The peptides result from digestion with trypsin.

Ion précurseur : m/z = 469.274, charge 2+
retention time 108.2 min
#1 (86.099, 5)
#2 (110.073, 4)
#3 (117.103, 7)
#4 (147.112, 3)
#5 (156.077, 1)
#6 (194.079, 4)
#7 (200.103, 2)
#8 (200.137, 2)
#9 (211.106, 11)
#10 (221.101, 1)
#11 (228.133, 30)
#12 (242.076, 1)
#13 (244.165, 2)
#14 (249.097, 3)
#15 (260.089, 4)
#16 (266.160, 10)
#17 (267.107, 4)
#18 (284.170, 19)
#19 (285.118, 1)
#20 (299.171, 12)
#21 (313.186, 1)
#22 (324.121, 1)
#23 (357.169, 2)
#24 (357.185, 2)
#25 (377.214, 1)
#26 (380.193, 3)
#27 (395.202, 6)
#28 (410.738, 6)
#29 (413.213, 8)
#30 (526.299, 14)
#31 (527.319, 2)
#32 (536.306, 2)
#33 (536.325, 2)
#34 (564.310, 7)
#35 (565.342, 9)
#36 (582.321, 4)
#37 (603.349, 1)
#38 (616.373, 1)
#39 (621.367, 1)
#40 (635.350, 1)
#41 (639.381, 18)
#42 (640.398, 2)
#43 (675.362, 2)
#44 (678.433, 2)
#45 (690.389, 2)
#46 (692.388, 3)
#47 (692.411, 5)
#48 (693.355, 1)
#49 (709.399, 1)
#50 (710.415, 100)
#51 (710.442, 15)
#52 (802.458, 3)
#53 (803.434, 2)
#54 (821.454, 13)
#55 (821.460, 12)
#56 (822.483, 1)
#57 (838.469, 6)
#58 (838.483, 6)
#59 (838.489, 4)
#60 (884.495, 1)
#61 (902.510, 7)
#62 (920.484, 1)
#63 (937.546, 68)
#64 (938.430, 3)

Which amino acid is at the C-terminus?
Lysine, i.e. K.

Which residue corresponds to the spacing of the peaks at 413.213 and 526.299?
Observed 113.086, residue mass 113.084, matched to leucine or isoleucine (L/I).

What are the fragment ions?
{"y1": 147.112, "y2": 284.170, "y3": 413.213, "y4": 526.299, "y5": 639.381, "y6": 710.415, "y7": 838.483, "b2": 228.133, "b3": 299.171, "y2-H2O": 266.160, "y3-H2O": 395.202, "y5-H2O": 621.367, "y6-H2O": 692.411, "y7-NH3": 821.454, "y7-H2O^2+": 410.738, "b2-NH3": 211.106, "a2": 200.137, "parent": 937.546, "internal QA": 200.103, "internal EH-H2O": 249.097, "internal EH": 267.107, "internal QAL": 313.186, "internal LEH": 380.193, "H immonium": 110.073}

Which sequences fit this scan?
VQALLEHK
Chance of being right: 99%

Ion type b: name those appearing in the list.
b2 and b3.

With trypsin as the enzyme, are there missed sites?
It has none.

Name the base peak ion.
m/z 710.415 is assigned as y6, that is, the last 6 residues (ALLEHK), charge 1+.

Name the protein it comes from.
Alanine--tRNA ligase (alaS, P56452, Helicobacter pylori), residues 228 to 235.